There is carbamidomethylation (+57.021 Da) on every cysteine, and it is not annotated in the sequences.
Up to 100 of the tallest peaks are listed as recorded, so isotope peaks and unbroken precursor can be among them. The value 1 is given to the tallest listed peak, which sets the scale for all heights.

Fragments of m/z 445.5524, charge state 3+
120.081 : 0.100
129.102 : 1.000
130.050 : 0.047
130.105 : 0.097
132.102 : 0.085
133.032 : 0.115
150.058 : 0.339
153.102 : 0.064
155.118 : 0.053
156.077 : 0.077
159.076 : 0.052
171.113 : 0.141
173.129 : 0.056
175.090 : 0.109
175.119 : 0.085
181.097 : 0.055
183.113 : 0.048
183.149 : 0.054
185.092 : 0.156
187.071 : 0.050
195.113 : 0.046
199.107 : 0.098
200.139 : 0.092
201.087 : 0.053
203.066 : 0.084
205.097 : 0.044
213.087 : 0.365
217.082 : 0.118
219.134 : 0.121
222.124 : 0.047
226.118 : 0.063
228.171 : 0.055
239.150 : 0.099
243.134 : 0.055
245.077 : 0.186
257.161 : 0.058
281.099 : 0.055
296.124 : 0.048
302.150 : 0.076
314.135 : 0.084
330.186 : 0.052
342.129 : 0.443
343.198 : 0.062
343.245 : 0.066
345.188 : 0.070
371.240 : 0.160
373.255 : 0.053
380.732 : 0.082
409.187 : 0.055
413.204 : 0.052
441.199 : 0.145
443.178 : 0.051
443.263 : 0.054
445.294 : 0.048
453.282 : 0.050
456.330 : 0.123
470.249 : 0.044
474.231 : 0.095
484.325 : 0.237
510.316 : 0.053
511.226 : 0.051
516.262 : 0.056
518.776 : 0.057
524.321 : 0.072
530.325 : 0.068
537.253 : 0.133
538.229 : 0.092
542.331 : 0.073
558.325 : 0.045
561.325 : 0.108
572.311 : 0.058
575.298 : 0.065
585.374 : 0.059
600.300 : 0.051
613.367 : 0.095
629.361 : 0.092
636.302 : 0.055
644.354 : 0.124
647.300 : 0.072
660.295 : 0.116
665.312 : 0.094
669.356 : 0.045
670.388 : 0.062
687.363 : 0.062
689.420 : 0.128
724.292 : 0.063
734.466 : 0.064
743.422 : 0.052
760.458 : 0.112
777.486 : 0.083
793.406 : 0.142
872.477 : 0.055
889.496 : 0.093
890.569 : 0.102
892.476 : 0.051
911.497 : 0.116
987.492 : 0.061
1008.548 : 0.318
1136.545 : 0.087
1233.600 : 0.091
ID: TPDEVKQKAGMM (prob. 0.99)
Modified residues: none | Elemental formula: C55H95N15O19S2 | Theoretical neutral mass: 1333.6370 Da | Error: -1.2 ppm | Protein: Succinate--CoA ligase [ADP-forming] subunit beta, mitochondrial (suca-1, P53588) | Residues: 95-106 | Precursor neutral mass: 1333.635 Da | Residues whose order the peaks leave open: K8-G10
Fragment annotation: 150.058 y1, 171.113 a2, 181.097 b2-H2O, 199.107 b2, 281.099 y2, 296.124 b3-H2O, 314.135 b3, 443.178 b4, 518.776 b10-H2O++, 537.253 y5, 665.312 y6, 793.406 y7, 892.476 y8, 1136.545 y10, 1233.600 y11

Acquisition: Source organism: Caenorhabditis elegans. The proteins underwent chymotrypsin digestion.